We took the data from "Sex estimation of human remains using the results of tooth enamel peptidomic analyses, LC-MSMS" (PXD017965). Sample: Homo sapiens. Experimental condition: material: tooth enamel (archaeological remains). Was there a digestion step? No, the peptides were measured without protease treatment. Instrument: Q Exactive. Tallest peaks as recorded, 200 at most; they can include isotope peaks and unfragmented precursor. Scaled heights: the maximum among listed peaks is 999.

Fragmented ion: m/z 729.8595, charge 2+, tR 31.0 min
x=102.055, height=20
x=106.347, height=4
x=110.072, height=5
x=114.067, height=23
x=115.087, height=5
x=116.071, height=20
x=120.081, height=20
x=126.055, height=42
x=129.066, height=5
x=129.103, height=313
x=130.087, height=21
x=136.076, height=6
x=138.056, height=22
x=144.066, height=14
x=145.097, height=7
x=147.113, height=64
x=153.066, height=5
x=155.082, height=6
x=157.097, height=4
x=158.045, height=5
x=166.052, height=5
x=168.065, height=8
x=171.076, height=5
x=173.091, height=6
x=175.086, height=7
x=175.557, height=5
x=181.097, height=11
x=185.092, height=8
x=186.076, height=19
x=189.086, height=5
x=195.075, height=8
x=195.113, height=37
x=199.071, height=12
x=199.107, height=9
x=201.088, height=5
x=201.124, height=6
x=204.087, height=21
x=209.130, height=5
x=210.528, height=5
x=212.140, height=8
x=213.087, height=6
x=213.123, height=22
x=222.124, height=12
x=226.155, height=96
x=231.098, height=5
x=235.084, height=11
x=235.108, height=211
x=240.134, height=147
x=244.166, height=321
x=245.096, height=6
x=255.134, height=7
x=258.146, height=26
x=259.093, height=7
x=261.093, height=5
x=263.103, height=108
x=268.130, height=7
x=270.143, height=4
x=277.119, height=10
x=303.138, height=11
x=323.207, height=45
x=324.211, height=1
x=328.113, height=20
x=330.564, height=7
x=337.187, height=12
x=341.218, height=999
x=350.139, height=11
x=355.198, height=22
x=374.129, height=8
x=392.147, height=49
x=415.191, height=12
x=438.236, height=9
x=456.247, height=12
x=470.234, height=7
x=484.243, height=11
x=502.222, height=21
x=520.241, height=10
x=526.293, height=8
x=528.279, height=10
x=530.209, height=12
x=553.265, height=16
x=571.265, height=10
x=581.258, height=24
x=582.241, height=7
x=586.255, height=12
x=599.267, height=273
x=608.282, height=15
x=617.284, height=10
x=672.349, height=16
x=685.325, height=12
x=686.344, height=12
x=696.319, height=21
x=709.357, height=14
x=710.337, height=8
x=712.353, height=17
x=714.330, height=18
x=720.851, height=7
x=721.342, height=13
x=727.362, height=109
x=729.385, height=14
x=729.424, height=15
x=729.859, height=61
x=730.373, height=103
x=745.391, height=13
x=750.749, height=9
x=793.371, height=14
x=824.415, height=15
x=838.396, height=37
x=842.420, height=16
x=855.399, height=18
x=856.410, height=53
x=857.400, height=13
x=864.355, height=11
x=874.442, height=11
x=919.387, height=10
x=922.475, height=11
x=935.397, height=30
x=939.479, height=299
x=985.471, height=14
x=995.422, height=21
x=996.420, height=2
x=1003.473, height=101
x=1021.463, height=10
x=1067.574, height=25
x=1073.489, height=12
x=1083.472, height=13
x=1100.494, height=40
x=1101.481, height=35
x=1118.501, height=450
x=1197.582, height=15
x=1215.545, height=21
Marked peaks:
m/z 102.055: imm. E
m/z 120.081: imm. F
m/z 129.103: y(1)-H2O
m/z 130.087: y(1)-NH3
m/z 147.113: y(1)
m/z 185.092: internal-DP-CO
m/z 195.113: internal-PP
m/z 213.087: internal-DP
m/z 226.155: y(2)-H2O
m/z 231.098: internal-EE-CO
m/z 235.108: a(2)
m/z 240.134: internal-EK-H2O
m/z 244.166: y(2)
m/z 245.096: b(2)-H2O
m/z 258.146: internal-EK
m/z 259.093: internal-EE
m/z 263.103: b(2)
m/z 277.119: internal-FE
m/z 323.207: y(3)-H2O
m/z 324.211: y(3)-H2O M+1
m/z 337.187: internal-EKP-H2O
m/z 341.218: y(3)
m/z 355.198: internal-EKP
m/z 392.147: b(3)
m/z 438.236: y(4)-H2O
m/z 456.247: y(4)
m/z 484.243: internal-PKEE
m/z 520.241: b(4)
m/z 599.267: internal-PKEED
m/z 608.282: b(10)²⁺
m/z 672.349: y(11)²⁺
m/z 696.319: y(6)-H2O
m/z 714.330: y(6)
m/z 720.851: precursor-H2O²⁺
m/z 721.342: precursor-NH3²⁺
m/z 729.859: precursor²⁺
m/z 745.391: b(6)
m/z 824.415: y(7)-H2O
m/z 842.420: y(7)
m/z 857.400: b(7)-NH3
m/z 939.479: y(8)
m/z 985.471: b(8)-H2O
m/z 1003.473: b(8)
m/z 1067.574: y(9)
m/z 1100.494: b(9)-H2O
m/z 1101.481: b(9)-NH3
m/z 1118.501: b(9)
m/z 1215.545: b(10)
Rank 1: DFEKPKEEDPPK (prob. 0.99)
Monoisotopic mass: 1457.7038 Da
Precursor error: +0.4 ppm
Bond coverage: 10 of 11
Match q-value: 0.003
Protein match: Enamelin (ENAM, Q9NRM1)
Position in protein: 223-234
Protein's organism: Homo sapiens
Measured neutral mass: 1457.704 Da
Order not fixed by the main ion series: none